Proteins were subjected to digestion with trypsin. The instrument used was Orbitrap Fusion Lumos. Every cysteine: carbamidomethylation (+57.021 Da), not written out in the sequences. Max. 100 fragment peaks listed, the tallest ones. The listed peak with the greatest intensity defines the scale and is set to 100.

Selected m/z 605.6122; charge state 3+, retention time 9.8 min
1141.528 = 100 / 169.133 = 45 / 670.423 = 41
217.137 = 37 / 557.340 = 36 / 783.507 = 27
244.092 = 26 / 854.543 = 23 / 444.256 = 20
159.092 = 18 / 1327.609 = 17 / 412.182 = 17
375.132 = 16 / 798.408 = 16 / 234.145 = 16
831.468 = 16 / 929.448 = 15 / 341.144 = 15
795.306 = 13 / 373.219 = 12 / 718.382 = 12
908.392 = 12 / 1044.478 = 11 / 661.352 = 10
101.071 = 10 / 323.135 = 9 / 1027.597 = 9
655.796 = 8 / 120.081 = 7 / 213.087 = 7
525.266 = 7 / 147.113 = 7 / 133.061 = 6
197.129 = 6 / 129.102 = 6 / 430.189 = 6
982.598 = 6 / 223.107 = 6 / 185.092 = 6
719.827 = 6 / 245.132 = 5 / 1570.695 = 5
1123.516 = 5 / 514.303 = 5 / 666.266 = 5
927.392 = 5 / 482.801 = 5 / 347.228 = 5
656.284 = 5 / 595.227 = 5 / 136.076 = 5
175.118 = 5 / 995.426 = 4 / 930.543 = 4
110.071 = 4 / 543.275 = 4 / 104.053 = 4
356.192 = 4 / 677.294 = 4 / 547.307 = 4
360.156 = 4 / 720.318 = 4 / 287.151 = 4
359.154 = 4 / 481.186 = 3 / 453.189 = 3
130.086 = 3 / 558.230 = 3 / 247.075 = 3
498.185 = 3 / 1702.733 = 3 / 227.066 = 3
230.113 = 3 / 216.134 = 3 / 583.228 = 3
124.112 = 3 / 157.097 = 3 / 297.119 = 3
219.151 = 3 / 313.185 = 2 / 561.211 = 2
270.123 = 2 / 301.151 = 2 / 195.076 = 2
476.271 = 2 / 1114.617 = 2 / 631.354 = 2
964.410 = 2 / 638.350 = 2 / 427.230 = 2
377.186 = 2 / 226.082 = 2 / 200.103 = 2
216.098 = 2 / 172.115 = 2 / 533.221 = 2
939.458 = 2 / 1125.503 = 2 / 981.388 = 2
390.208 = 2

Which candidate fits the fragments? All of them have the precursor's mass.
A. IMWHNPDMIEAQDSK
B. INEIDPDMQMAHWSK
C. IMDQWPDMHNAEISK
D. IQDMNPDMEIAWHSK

C fits best. b and y ions matched to peaks: 4 for A, 2 for B, 14 for C and 3 for D.

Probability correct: 99%
Peaks accounted for: [(147.11, "y1"), (234.15, "y2"), (347.23, "y3"), (476.27, "y4"), (547.31, "y5"), (661.35, "y6"), (798.41, "y7"), (929.45, "y8"), (1044.48, "y9"), (1141.53, "y10"), (1327.61, "y11"), (1570.70, "y13"), (245.13, "b2"), (360.16, "b3"), (129.10, "y1-H2O"), (130.09, "y1-NH3"), (216.13, "y2-H2O"), (1123.52, "y10-H2O"), (655.80, "y11-NH3^2+"), (719.83, "y12-NH3^2+"), (656.28, "b5-H2O"), (217.14, "a2"), (375.13, "internal MDQ"), (481.19, "internal PDMH"), (561.21, "internal MDQW"), (595.23, "internal PDMHN"), (666.27, "internal PDMHNA"), (101.07, "imm Q"), (104.05, "imm M"), (110.07, "imm H"), (159.09, "imm W")]